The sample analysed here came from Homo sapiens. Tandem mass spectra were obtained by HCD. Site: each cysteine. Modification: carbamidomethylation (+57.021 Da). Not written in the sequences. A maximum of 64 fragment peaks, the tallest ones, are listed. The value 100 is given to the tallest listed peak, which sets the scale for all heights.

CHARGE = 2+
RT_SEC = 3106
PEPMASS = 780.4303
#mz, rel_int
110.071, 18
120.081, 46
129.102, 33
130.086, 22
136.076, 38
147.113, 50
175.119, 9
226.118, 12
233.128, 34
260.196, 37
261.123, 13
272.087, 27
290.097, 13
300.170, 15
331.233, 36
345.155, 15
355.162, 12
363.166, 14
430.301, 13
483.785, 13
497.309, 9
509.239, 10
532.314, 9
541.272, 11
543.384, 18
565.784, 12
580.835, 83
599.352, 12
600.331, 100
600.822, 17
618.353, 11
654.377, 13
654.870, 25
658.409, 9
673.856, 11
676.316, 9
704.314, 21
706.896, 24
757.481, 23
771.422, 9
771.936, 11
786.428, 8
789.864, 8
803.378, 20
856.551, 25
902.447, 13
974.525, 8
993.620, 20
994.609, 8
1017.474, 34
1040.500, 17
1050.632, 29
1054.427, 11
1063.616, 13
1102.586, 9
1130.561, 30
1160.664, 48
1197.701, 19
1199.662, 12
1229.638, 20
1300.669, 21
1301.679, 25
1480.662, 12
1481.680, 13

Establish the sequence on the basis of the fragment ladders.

With m/z 780.4303 and charge 2+, the precursor has a neutral mass of 1558.846 Da.

We read the y series from the C-terminus, starting from water plus a proton (19.018):
y1 147.113: +128.095 = K
y2 260.196: +113.083 = L/I
y3 331.233: +71.037 = A
y4 430.301: +99.068 = V
y5 543.384: +113.083 = L/I
y6 658.409: +115.025 = D
y7 757.481: +99.072 = V
y8 856.551: +99.070 = V
y9 993.620: +137.069 = H
y10 1050.632: +57.012 = G
y11 1197.701: +147.069 = F
Subtract the last y ion from the whole peptide (MH+): 362.15 = an unresolved gap

b series, N-terminal residue first, counted from a proton (1.007):
b(n) 363.166: +362.159 = an unresolved gap
b(n) 704.314: +341.148 = an unresolved gap
b(n) 803.378: +99.064 = V
b(n) 902.447: +99.069 = V
b(n) 1017.474: +115.027 = D
b(n) 1130.561: +113.087 = L/I
b(n) 1229.638: +99.077 = V
b(n) 1300.669: +71.031 = A
Going from the last b ion to the whole peptide (MH+ minus water): 241.17 = a gap that fits K + L/I (order open)

What the steps support is [362.159]FGHVVDLVALK; they leave the rest open. I and L are not distinguished.

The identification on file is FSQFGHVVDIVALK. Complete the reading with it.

FSQ accounts for the 362.159 gap (calc. 362.159).
Its calculated mass is 1558.851 Da, and the precursor gives 1558.846.

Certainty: 0.99
Peaks accounted for: 110.071 (Imm-H) | 120.081 (Imm-F) | 129.102 (y1-H2O) | 130.086 (y1-NH3) | 147.113 (y1) | 260.196 (y2) | 331.233 (y3) | 345.155 (b3-H2O) | 363.166 (b3) | 430.301 (y4) | 497.309 (y9++) | 509.239 (b9++) | 543.384 (y5) | 565.784 (b10++) | 599.352 (y11++) | 654.377 (y12-H2O++) | 654.870 (y12-NH3++) | 658.409 (y6) | 676.316 (a6) | 704.314 (b6) | 706.896 (y13++) | 757.481 (y7) | 771.422 (precursor-H2O++) | 803.378 (b7) | 856.551 (y8) | 902.447 (b8) | 993.620 (y9) | 1017.474 (b9) | 1050.632 (y10) | 1130.561 (b10) | 1197.701 (y11) | 1229.638 (b11) | 1300.669 (b12) | 1301.679 (b12 iso1)